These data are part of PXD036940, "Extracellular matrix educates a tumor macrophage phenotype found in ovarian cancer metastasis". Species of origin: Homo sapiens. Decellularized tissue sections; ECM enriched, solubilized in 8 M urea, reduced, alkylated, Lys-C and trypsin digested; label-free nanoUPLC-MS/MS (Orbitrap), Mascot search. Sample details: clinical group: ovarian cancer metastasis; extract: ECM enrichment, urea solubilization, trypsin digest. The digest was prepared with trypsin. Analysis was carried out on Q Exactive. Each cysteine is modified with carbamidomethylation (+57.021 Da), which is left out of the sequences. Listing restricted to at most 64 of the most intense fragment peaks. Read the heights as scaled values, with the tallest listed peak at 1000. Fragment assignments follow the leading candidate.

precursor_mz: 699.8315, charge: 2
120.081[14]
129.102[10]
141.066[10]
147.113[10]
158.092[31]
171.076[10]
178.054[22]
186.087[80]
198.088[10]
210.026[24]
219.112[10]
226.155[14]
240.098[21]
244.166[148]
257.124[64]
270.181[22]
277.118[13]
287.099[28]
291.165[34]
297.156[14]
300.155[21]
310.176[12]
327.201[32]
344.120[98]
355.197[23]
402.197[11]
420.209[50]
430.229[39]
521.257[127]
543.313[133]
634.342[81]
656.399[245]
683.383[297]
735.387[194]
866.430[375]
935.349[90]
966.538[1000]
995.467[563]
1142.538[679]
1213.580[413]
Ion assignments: [(147.11, "y1 +K"), (291.17, "y3 +GS"), (420.21, "y4 +E"), (521.26, "y5 +T"), (634.34, "y6 +L"), (735.39, "y7 +T"), (866.43, "y8 +M"), (995.47, "y9 +E"), (1142.54, "y10 +F"), (1213.58, "y11 +A"), (186.09, "b2 +NA"), (257.12, "b3 +A"), (129.10, "y1-H2O"), (402.20, "y4-H2O"), (240.10, "b3-NH3"), (158.09, "a2"), (219.11, "internal-AF"), (277.12, "internal-FE"), (120.08, "immonium F")]
Possible identities: {"NAAFEMTLTEGSK": "high, 99%"}
Chemical formula: C59H95N15O22S
Mass error: -0.9 ppm
Share of listed intensity explained: 55%
Bond coverage: 10 of 12
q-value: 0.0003
Protein: Enoyl-CoA hydratase, mitochondrial (ECHS1, P30084)
Taxon: Homo sapiens
Peptide ends: one end was not made by the enzyme